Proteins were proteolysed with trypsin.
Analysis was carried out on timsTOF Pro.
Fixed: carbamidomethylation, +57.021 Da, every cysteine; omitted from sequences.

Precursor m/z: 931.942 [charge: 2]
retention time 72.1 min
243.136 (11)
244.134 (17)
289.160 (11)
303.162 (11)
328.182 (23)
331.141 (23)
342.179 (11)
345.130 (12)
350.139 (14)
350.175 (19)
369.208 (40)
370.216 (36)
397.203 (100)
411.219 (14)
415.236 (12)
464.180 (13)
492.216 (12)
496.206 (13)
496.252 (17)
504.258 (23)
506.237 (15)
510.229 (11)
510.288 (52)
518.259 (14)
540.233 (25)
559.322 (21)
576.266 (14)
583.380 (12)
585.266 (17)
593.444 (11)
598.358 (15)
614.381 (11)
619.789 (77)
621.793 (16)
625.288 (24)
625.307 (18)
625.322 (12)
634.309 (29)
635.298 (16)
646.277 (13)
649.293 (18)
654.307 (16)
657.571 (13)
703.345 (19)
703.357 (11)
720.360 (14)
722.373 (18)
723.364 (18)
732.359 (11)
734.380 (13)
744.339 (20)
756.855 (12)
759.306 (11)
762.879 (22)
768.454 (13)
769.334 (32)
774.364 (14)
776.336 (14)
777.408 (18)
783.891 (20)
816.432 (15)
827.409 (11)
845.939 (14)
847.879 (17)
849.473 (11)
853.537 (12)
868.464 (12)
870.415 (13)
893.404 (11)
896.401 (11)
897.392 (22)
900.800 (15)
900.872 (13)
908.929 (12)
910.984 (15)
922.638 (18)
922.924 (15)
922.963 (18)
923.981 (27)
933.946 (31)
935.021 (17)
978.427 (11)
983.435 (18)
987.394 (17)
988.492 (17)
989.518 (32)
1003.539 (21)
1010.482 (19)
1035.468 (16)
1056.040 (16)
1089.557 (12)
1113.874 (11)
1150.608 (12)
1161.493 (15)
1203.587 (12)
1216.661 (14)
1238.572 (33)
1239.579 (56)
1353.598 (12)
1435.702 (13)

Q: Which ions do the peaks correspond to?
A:
* 496.252 = y_4
* 654.307 = y_6
* 769.334 = y_7
* 897.392 = y_8
* 1010.482 = y_9
* 1238.572 = y_11
* 619.789 = y_11^2
* 1353.598 = y_12
* 397.203 = b_4
* 510.288 = b_5
* 625.322 = b_6
* 722.373 = b_7
* 244.134 = y_2-H2O
* 774.364 = y_14-H2O^2
* 369.208 = a_4
* 922.924 = p-H2O^2
* 328.182 = VLD internal
* 342.179 = PML internal
* 585.266 = PMLQD internal

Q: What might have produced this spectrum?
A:
- [Gln->pyro-Glu]-QSVVLDPMLQDGTFSSR, 0.99
Another precursor seems to contribute: AVCMLSNTTAIAEAWAR (2+), giving b_3 331.141, y_6 703.345, b_7 776.336, y_7 816.432, b_9 978.427, y_10 1089.557